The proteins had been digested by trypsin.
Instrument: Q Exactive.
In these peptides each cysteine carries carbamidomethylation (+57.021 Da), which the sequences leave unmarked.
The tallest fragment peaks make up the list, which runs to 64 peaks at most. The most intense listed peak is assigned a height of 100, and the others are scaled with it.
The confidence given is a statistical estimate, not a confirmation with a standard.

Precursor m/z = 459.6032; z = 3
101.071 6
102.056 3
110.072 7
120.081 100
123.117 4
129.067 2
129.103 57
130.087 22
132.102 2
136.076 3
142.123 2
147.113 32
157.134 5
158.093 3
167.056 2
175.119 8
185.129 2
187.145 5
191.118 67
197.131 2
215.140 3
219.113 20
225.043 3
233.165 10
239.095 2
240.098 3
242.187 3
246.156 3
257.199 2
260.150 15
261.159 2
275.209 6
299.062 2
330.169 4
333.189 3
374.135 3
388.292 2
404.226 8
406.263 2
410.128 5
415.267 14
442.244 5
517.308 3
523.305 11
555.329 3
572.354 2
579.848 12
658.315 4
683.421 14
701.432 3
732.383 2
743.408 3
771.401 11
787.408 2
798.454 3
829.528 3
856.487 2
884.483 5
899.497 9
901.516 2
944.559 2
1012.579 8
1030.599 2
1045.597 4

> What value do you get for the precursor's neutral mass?
In daltons, 1375.788, from (m/z − 1.00728) × 3.

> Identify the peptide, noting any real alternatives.
AFITDVRGELKK
ID confidence: 99%

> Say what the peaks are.
Imm-F: 120.08
a2: 191.12
y1-H2O: 129.10
y1: 147.11
y1-NH3: 130.09
b2: 219.11
y7 2+: 415.27
y10 2+: 579.85
y9 2+: 523.31
FI-CO internal: 233.17
y2: 275.21
VRGE internal: 442.24
IT-CO internal: 187.15
y9: 1045.60
ITD internal: 330.17
LK internal: 242.19
Imm-E: 102.06
y7: 829.53
IT internal: 215.14
y3: 388.29
y8: 944.56
FI internal: 261.16
y7-H2O 2+: 406.26
y2-H2O: 257.20
IT-H2O internal: 197.13